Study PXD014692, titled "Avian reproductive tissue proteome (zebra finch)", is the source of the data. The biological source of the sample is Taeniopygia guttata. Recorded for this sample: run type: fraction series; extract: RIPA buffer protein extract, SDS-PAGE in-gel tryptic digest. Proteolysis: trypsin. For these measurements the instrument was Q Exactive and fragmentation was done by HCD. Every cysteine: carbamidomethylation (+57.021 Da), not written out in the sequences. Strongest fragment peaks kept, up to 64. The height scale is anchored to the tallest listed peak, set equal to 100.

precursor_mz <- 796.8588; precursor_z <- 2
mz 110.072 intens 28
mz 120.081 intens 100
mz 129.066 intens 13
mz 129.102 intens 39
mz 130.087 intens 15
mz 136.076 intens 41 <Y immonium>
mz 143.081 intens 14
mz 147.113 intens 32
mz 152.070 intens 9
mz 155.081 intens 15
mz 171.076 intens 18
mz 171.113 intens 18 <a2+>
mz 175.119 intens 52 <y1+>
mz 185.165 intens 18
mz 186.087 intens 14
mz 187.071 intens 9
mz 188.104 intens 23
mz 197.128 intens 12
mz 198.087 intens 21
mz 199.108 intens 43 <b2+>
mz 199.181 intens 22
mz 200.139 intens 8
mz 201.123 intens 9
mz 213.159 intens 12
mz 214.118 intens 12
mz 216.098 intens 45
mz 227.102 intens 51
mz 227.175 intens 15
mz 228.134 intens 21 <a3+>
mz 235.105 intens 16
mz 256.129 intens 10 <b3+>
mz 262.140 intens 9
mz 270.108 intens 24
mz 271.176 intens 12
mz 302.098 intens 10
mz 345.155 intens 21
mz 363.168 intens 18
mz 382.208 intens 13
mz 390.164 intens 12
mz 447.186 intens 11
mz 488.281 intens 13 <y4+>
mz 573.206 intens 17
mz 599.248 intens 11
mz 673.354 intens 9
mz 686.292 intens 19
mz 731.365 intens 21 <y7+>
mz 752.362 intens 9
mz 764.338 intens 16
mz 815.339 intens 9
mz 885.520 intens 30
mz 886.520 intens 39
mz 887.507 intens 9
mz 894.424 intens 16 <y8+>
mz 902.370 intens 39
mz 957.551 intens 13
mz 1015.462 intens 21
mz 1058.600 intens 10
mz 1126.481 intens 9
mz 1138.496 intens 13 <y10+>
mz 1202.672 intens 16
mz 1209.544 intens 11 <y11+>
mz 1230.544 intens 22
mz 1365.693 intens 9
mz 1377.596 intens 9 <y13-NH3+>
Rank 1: [Formyl]-IGGQADEYGADALER
Estimated confidence: 0.85
Chemical formula: C66H101N19O27
Theoretical neutral mass: 1591.7114 Da
Explained intensity: 21%
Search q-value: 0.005
Precursor neutral mass: 1591.703 Da